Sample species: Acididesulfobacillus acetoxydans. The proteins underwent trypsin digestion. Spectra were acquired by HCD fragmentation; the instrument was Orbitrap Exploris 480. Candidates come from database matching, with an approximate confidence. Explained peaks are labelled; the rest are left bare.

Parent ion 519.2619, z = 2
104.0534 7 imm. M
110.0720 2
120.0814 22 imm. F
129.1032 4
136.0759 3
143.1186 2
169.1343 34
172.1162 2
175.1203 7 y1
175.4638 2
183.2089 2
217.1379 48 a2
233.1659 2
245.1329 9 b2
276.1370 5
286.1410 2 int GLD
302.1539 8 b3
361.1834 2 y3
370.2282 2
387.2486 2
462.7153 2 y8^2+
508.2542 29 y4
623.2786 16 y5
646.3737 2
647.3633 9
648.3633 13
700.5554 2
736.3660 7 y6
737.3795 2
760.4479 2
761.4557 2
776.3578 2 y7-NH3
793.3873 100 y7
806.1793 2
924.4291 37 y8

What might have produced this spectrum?
IMGLDFGER - 99%